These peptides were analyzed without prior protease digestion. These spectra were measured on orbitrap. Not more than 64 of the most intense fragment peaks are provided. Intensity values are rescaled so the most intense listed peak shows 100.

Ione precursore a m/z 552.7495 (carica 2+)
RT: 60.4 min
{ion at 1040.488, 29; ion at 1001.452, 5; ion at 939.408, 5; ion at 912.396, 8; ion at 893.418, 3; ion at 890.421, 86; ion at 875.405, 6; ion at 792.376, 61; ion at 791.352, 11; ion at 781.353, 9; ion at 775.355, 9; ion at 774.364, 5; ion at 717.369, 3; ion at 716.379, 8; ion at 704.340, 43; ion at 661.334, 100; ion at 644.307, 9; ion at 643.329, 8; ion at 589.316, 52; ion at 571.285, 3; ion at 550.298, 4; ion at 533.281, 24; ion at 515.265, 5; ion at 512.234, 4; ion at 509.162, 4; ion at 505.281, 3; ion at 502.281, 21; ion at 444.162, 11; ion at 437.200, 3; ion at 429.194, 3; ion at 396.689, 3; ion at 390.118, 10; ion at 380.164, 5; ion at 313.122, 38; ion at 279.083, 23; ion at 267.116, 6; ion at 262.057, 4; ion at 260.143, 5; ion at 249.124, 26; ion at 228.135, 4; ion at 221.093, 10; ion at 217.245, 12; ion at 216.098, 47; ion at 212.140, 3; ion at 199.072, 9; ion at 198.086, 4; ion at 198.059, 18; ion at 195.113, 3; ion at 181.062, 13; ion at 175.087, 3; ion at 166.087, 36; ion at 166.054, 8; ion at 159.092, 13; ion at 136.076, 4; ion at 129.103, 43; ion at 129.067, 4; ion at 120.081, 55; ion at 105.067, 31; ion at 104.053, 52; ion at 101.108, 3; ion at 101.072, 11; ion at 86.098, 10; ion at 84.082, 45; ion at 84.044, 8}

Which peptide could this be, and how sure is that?
KMSSVQMM(+15.99)F
Estimated confidence: secure

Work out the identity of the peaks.
84.044  imm Q-NH3
84.082  imm K-NH3
101.072  imm Q
101.108  a1
104.053  imm M
120.081  imm F
166.087  y1
249.124  y2-CH4SO
260.143  b2
313.122  y2
380.164  y3-CH4SO
396.689  b7²⁺
444.162  y3
505.281  a5
515.265  b5-H2O
533.281  b5
643.329  b6-H2O
644.307  b6-NH3
661.334  b6
774.364  b7-H2O
775.355  b7-NH3
781.353  y7-CH4SO
792.376  b7
912.396  y8-CH4SO
939.408  b8

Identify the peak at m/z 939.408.
m/z 939.408 = b8; the first 8 residues (KMSSVQMM), charge 1+.

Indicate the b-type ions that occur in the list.
b2, b5, b6, b7 and b8.